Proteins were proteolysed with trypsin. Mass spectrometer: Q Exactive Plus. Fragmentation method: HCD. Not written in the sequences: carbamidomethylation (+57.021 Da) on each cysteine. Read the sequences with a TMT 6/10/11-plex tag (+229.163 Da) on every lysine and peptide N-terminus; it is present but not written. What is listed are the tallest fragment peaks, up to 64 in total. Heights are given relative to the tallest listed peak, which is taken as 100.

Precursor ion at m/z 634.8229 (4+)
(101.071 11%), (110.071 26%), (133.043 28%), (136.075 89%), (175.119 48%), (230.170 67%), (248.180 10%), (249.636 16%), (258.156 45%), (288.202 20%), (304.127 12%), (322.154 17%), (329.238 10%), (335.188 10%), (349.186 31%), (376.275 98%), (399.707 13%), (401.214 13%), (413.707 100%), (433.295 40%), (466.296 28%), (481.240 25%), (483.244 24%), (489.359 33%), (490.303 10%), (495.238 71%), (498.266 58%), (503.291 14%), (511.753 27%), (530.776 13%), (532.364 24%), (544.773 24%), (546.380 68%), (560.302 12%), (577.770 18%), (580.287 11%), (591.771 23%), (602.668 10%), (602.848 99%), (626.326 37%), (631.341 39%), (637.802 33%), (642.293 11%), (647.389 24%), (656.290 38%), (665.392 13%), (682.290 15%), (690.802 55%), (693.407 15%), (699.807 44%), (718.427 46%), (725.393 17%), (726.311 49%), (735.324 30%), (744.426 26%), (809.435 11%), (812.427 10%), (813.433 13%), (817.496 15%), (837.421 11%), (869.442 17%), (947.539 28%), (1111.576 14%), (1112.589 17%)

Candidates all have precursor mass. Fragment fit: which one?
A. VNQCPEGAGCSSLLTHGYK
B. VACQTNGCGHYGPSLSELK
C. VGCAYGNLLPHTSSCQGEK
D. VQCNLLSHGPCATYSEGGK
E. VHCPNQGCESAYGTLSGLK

VHCPNQGCESAYGTLSGLK, labeled E. Series b and y, matched ions: 3 for A, 4 for B, 3 for C, 4 for D and 13 for E.

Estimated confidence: confident
Peak assignments: [(101.071, "Q immonium"), (110.071, "H immonium"), (133.043, "C(cam) immonium"), (136.075, "Y immonium"), (230.170, "tag ion"), (329.238, "b1+"), (376.275, "y1+"), (466.296, "b2+"), (483.244, "b6++"), (489.359, "y2+"), (511.753, "b7++"), (546.380, "y3+"), (591.771, "b8++"), (626.326, "b3+"), (656.290, "b9++"), (690.802, "b10-H2O++"), (699.807, "b10++"), (735.324, "b11++"), (837.421, "b5+")]
Looks chimeric with: LCQLCQGSGGIPPER (3+), giving y1+ 175.119, y3+ 401.214, y4+ 498.266, b3+ 631.341, y7+ 725.393, b4+ 744.426, y8+ 812.427, y9+ 869.442